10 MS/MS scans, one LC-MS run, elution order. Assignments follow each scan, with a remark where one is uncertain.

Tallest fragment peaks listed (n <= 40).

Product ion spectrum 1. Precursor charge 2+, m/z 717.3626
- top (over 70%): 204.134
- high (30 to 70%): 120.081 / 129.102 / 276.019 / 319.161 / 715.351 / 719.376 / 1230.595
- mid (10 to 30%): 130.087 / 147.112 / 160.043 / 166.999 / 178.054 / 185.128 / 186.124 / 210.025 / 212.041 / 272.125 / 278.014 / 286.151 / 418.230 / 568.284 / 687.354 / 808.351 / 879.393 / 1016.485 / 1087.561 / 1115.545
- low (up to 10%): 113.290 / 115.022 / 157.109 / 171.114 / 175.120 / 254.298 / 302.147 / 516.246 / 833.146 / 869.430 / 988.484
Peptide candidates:
- REPGQFPGFVDGK - 99%
Mods: none
Fragment ions: immonium F at 120.081 | y1-H2O at 129.102 | y1-NH3 at 130.087 | y1 at 147.112 | y2-H2O at 186.124 | y2 at 204.134 | internal VDG at 272.125 | b2 at 286.151 | y3 at 319.161 | y4 at 418.230 | internal PGFVD at 516.246 | b5 at 568.284 | a6 at 687.354 | b6 at 715.351 | y7 at 719.376 | b8 at 869.430 | b9 at 1016.485 | b11 at 1230.595

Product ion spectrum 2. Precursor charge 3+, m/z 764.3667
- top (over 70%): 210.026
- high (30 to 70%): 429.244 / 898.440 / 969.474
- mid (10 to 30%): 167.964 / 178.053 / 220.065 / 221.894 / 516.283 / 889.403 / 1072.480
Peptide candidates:
- (-17.03)-QLYFDHTPSHLATSGHSPNAK - 90%
Mods: cyclisation to pyroglutamate on the N-terminus
Fragment ions: y4 at 429.244 | y5 at 516.283 | y9 at 898.440 | y10 at 969.474 | b9 at 1072.480

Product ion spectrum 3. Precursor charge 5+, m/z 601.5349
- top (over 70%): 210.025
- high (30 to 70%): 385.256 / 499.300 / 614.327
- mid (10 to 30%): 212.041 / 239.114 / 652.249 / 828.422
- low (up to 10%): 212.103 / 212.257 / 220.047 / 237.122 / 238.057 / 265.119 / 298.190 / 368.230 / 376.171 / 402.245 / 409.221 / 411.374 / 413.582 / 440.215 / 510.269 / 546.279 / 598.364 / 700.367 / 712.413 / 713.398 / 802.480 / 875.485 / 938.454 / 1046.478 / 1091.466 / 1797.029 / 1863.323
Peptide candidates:
- AVTHHPVVQRPVRDPPQTLYNVNPIR - 90%
Mods: none
Fragment ions: y3-NH3 at 368.230 | internal THH at 376.171 | y3 at 385.256 | b4 at 409.221 | y4 at 499.300 | b5 at 546.279 | y5 at 598.364 | internal PPQTLY at 700.367 | y6 at 712.413 | y7 at 875.485
Probably co-isolated: HFDHDPNLDVPDLNR/3 at m/z 601.95, with y3 at 402.245 | y5 at 614.327 | b5 at 652.249 | y6 at 713.398 | y7 at 828.422

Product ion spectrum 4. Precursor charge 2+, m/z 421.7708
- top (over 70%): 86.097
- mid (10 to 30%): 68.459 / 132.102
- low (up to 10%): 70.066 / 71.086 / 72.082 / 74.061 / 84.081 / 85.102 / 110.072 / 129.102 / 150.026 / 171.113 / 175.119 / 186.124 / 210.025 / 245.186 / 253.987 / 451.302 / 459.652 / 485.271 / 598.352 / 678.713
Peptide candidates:
- LGAKVELL - 90%
Mods: none
Fragment ions: immonium V at 72.082 | immonium K-NH3 at 84.081 | immonium L/I at 86.097 | y1 at 132.102 | b2 at 171.113 | y2 at 245.186 | b5-H2O at 451.302 | b6 at 598.352

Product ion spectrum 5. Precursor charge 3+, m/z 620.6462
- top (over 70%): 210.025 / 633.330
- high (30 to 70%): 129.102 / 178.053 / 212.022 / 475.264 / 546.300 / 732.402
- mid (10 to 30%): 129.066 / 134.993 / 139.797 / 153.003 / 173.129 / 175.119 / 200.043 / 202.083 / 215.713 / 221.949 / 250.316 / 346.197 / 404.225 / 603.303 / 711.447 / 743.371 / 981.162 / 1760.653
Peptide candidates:
- ELTHYVEQGAVSAAASAR - 90%
Mods: none
Fragment ions: y1 at 175.119 | y4 at 404.225 | y5 at 475.264 | y6 at 546.300 | y7 at 633.330 | y8 at 732.402 | b6 at 743.371

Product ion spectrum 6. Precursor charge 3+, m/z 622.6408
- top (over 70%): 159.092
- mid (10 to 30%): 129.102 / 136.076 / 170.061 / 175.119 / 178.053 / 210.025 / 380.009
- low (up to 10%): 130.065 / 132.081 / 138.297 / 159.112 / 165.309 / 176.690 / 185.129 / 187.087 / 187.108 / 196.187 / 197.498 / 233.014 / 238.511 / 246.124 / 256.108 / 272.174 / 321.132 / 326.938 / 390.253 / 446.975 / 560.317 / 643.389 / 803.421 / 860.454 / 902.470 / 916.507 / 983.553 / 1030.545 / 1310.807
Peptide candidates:
- VSWPDNHNLC(+57.02)GGGLLAR - 90%
Mods: carbamidomethylation on C10
Fragment ions: immonium W at 159.092 | a2 at 159.112 | y1 at 175.119 | internal LA at 185.129 | b2 at 187.108 | y7 at 643.389 | y8 at 803.421 | y9 at 916.507 | y10 at 1030.545

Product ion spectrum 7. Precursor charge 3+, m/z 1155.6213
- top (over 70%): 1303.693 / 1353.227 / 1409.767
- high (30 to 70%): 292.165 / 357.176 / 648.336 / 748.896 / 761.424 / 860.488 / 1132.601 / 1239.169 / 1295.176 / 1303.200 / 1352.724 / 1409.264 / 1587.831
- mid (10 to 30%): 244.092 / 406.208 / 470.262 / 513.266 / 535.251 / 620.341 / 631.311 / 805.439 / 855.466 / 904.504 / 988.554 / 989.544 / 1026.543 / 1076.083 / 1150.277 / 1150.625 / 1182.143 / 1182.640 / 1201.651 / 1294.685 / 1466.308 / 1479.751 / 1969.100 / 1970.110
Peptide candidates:
- YKNEILVQNVNVQDVVIPASETRPEQVVQR - 90%
Mods: none
Fragment ions: internal NE at 244.092 | b2 at 292.165 | internal NEI at 357.176 | b3 at 406.208 | internal NEIL at 470.262 | b4 at 535.251 | a5 at 620.341 | b5-NH3 at 631.311 | b5 at 648.336 | y13 2+ at 748.896 | b6 at 761.424 | y14 2+ at 805.439 | y7 at 855.466 | b7 at 860.488 | y16 2+ at 904.504 | b8 at 988.554 | y20 2+ at 1132.601 | y21 2+ at 1182.143 | y21 2+ M+1 at 1182.640 | b10 at 1201.651 | y22 2+ at 1239.169 | y23-NH3 2+ at 1294.685 | y23-NH3 2+ M+1 at 1295.176 | y23 2+ at 1303.200 | y23 2+ M+1 at 1303.693 | y24 2+ at 1352.724 | y24 2+ M+1 at 1353.227 | y25 2+ at 1409.264 | y25 2+ M+1 at 1409.767 | y13-NH3 at 1479.751 | b17 at 1969.100 | b17 M+1 at 1970.110

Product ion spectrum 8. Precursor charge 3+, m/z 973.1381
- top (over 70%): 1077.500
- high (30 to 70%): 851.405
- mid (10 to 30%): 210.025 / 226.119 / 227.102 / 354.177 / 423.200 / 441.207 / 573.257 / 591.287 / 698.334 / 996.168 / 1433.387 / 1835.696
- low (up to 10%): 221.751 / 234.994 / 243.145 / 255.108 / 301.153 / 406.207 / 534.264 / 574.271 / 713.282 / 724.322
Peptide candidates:
- GLMNWLSSQGNVPAGQSLPEPYGAGC(+57.02)VK - 60%
Fragment ions: internal PAG at 226.119 | internal PE at 227.102 | internal PAGQ at 354.177 | y3 at 406.207 | internal PAGQS at 441.207 | y5 at 534.264 | y6-NH3 at 574.271 | y6 at 591.287 | b6-NH3 at 698.334 | y8 at 851.405 | y10 at 1077.500

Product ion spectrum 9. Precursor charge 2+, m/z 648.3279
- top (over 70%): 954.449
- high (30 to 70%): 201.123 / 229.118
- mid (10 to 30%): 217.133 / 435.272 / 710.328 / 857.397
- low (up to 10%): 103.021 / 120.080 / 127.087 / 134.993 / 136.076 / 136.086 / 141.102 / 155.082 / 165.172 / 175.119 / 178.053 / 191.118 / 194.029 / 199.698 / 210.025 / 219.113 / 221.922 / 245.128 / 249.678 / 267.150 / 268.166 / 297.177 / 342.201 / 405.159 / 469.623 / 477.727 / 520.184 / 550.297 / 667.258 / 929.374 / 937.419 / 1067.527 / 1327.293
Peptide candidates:
- DLIPFC(+57.02)DFLR - 99%
Mods: carbamidomethylation on C6
Fragment ions: immonium F at 120.080 | y1 at 175.119 | a2 at 201.123 | internal PF-CO at 217.133 | b2 at 229.118 | internal PF at 245.128 | b3 at 342.201 | internal PFC(+57.02) at 405.159 | y3 at 435.272 | y7 2+ at 477.727 | internal PFC(+57.02)D at 520.184 | y4 at 550.297 | internal PFC(+57.02)DF at 667.258 | y5 at 710.328 | y6 at 857.397 | y7-NH3 at 937.419 | y7 at 954.449 | y8 at 1067.527

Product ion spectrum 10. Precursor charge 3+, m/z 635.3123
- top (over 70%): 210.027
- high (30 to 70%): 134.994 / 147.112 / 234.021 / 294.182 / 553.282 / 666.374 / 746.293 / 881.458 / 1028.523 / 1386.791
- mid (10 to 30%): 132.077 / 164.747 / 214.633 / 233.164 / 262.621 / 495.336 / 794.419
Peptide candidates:
- NC(+57.02)VNAGFLFSQLMQFK - 90%
Mods: carbamidomethylation on C2
Fragment ions: y1 at 147.112 | y2 at 294.182 | y4 at 553.282 | y5 at 666.374 | b7-NH3 at 746.293 | y6 at 794.419 | y7 at 881.458 | y8 at 1028.523

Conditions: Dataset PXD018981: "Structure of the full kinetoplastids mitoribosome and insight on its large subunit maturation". Organisms in this study: Leishmania tarentolae and Trypanosoma cruzi cruzi. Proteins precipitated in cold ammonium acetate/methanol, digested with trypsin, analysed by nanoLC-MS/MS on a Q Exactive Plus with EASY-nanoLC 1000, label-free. The digest was prepared with trypsin.